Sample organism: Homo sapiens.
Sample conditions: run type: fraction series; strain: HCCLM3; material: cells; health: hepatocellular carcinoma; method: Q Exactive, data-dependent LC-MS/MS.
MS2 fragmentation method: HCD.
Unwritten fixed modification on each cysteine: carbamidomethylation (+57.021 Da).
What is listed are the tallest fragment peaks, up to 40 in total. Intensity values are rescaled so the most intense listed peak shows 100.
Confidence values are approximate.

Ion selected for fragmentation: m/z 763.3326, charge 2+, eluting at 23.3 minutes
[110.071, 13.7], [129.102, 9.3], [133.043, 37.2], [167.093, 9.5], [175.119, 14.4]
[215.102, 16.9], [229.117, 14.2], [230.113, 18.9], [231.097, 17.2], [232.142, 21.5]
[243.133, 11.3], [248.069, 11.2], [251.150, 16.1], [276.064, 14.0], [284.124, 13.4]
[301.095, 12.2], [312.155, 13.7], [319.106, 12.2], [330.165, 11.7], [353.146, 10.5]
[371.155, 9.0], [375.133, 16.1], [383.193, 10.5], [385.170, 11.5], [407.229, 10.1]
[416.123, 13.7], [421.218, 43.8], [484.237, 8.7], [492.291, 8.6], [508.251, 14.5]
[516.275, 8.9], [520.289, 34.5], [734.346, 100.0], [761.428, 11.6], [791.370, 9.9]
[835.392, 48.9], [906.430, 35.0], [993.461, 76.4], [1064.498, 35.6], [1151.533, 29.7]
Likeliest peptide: VDCSASATPEFEGR
Estimated confidence: confident
Modified residues: only the fixed ones; Chemical formula: C62H96N18O25S; Mass error: -0.5 ppm; Protein: Exosome complex component RRP42 (EXOSC7, Q15024); Observed mass: 1524.651 Da
Identified fragments: 175.119 -> y1 +R; 232.142 -> y2 +G; 508.251 -> y4 +FE; 734.346 -> y6 +PE; 835.392 -> y7 +T; 906.430 -> y8 +A; 993.461 -> y9 +S; 1064.498 -> y10 +A; 1151.533 -> y11 +S; 215.102 -> b2 +VD; 375.133 -> b3 +C; 230.113 -> internal ASA; 248.069 -> internal CS; 276.064 -> internal DC; 301.095 -> internal CSA-H2O; 319.106 -> internal CSA; 133.043 -> imm C(cam)